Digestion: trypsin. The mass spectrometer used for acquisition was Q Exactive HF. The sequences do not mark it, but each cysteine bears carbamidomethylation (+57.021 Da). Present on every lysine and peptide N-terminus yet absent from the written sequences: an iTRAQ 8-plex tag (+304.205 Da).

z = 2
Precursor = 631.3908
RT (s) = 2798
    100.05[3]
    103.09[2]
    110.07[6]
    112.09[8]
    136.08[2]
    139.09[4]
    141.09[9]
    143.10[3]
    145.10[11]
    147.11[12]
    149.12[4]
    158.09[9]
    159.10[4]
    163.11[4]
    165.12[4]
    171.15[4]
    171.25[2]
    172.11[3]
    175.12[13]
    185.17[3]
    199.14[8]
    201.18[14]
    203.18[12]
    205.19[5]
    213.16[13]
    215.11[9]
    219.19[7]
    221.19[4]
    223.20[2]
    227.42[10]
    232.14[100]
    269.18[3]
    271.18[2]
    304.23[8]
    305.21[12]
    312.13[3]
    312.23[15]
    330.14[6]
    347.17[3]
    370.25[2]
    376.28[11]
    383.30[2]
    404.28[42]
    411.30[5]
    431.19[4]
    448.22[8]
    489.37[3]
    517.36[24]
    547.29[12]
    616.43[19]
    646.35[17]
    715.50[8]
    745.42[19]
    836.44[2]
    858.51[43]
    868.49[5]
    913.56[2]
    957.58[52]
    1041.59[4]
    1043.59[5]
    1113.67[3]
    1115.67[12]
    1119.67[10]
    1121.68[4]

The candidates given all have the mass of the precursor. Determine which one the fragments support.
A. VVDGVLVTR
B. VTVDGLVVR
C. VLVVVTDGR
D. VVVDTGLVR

(C)
Matching b and y ions: 3 for A, 3 for B, 12 for C and 3 for D.

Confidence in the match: 99%
Fragment annotation:
* 112.09 = imm R-17
* 158.09 = y1-17
* 171.15 = internal VV-28
* 175.12 = y1
* 185.17 = internal LV-28
* 199.14 = internal VV
* 213.16 = internal LV
* 215.11 = y2-17
* 232.14 = y2
* 312.23 = internal LVV
* 330.14 = y3-17
* 347.17 = y3
* 376.28 = a1
* 404.28 = b1
* 411.30 = internal LVVV
* 431.19 = y4-17
* 448.22 = y4
* 489.37 = a2
* 517.36 = b2
* 547.29 = y5
* 616.43 = b3
* 646.35 = y6
* 715.50 = b4
* 745.42 = y7
* 858.51 = y8